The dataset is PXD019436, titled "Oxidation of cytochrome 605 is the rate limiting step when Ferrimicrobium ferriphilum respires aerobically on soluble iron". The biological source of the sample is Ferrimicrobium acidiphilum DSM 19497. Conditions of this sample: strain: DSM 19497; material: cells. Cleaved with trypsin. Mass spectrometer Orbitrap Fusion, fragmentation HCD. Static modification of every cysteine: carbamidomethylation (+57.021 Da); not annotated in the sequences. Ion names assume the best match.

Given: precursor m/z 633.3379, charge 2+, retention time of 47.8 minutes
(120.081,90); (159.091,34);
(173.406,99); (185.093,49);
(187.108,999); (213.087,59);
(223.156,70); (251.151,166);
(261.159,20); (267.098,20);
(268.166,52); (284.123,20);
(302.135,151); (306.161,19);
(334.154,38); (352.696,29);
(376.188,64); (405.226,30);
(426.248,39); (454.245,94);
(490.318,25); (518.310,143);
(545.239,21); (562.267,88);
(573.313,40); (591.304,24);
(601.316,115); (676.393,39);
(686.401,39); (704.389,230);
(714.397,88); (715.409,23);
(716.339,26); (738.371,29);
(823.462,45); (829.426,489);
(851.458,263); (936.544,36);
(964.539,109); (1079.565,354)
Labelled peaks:
y2+ +PA 187.108
y3+ +D 302.135
b2+ +HL 251.151
b4+ +PG 405.226
b5+ +I 518.310
b6+ +W 704.389
b6++ 352.696
b7+ +F 851.458
b8+ +L 964.539
b9+ +D 1079.565
y3-H2O+ 284.123
a2+ 223.156
a6+ 676.393
a7+ 823.462
a8+ 936.544
int. DP-CO 185.093
int. DP 213.087
int. FL 261.159
int. LPG 268.166
int. WF-CO 306.161
int. WF 334.154
int. FLD 376.188
int. PGIW 454.245
int. WFLD 562.267
int. PGIWF 601.316
int. PGIWFL 714.397
Imm-F 120.081
Imm-W 159.091
Match: HLPGIWFLDPA (99%)
Chemical formula: C63H88N14O14; Calculated monoisotopic mass: 1264.6604 Da; Error: +0.6 ppm; Explained intensity: 80%; Bond coverage: 7 of 10; Neutral mass: 1264.661 Da; Specificity: one end was not made by the enzyme; Order not fixed by the main ion series: H1-L2, P3-G4, P10-A11